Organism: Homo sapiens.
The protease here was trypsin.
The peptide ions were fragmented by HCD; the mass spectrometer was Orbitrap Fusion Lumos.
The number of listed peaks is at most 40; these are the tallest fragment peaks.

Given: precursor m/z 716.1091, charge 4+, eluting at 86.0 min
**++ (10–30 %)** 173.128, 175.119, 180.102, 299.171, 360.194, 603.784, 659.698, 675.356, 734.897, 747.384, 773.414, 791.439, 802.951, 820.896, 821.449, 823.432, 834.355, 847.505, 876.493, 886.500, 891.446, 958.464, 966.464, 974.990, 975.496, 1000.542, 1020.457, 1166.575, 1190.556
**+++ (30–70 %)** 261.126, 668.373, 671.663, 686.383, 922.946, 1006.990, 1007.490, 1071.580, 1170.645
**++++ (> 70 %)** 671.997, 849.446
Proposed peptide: VRTDITYPAGFM[Oxidation]DVISIDKTGENFR
Confidence: probable
Competing matches: none
Theoretical neutral mass: 2860.4065 Da; Error: +0.3 ppm; Backbone bonds with an ion: 9 of 24; Organism: Homo sapiens; Precursor neutral mass: 2860.407 Da
Annotated peaks:
| m/z | ion |
|---|---|
| 175.119 | y1 |
| 966.464 | y8 |
| 1166.575 | y10 |
| 747.384 | y13 2+ |
| 820.896 | y14 2+ |
| 922.946 | y16 2+ |
| 958.464 | y17 2+ |
| 1006.990 | y18 2+ |
| 671.663 | y18 3+ |
| 686.383 | b6 |
| 849.446 | b7 |
| 974.990 | y18-CH4SO 2+ |
| 668.373 | b6-H2O |
| 821.449 | a7 |
| 671.997 | y18 3+ M+1 |
| 975.496 | y18-CH4SO 2+ M+1 |
| 1007.490 | y18 2+ M+1 |